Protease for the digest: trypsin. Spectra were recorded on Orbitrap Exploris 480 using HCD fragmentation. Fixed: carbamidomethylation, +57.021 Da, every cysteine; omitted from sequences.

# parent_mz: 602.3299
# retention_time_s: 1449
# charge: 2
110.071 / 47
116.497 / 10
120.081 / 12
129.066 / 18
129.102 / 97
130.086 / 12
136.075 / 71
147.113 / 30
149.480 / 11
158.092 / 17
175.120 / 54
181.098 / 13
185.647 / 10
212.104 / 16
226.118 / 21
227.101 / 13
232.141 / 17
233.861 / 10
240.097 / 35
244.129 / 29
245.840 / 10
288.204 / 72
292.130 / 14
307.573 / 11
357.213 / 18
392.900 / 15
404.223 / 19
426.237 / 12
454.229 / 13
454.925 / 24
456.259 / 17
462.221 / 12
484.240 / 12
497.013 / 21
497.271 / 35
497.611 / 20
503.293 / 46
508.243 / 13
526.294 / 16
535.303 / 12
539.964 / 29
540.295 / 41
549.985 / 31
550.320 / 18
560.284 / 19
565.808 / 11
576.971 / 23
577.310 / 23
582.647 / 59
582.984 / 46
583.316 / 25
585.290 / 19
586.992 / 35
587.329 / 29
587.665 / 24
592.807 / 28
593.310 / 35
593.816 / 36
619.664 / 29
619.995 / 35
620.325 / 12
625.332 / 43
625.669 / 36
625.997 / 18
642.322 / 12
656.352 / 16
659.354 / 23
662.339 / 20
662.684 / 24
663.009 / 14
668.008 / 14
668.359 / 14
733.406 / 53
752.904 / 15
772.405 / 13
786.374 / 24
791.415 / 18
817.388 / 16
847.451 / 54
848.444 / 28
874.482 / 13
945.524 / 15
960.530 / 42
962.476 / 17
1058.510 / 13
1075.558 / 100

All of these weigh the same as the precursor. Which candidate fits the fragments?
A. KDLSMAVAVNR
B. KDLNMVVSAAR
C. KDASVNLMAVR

B - KDLNMVVSAAR. Tally of matched b and y ions: 6 for A, 9 for B and 4 for C.

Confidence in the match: 0.99
Assigned peaks: 158.092 = y1-NH3, 175.120 = y1, 226.118 = b2-H2O, 227.101 = b2-NH3, 244.129 = b2, 357.213 = b3, 404.223 = y4, 454.229 = b4-NH3, 503.293 = y5, 593.816 = p-NH3²⁺, 733.406 = y7, 847.451 = y8, 960.530 = y9, 1075.558 = y10